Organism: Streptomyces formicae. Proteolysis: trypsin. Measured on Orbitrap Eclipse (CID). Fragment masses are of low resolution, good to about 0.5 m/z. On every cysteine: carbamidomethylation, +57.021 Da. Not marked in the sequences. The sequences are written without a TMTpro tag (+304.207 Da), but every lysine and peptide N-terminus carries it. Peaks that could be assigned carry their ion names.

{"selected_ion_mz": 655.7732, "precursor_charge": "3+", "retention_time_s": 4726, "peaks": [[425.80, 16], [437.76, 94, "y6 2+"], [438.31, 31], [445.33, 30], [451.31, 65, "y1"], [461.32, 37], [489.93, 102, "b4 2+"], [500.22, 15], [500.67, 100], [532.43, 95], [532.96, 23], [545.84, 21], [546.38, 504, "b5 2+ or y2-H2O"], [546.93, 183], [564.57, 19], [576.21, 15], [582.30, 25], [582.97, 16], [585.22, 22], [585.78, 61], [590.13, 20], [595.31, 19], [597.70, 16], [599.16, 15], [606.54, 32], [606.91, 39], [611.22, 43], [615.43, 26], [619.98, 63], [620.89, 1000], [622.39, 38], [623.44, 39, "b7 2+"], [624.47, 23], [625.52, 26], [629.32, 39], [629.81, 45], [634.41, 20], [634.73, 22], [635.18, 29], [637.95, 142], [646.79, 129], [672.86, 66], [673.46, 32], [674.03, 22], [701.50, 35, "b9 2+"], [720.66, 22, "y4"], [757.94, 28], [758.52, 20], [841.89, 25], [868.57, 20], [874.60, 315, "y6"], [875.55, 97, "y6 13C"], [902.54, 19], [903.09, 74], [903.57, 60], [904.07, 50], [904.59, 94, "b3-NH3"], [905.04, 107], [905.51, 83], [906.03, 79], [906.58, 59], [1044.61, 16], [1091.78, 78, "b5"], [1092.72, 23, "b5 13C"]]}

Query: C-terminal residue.
Lysine, written K.

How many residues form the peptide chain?
Peptide length = 11 residues.

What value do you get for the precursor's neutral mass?
Neutral mass: 1964.298 Da; formula: (m/z − 1.00728) × 3.

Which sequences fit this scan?
- KLAGIPGVGLK	very high

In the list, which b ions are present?
b4, b5, b7 and b9.

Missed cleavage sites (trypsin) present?
1 missed: after K1.

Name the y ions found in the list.
y1, y4 and y6.

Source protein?
site-specific DNA-methyltransferase (adenine-specific) (KY5_6035, A0A291QHY2), residues 803 to 813.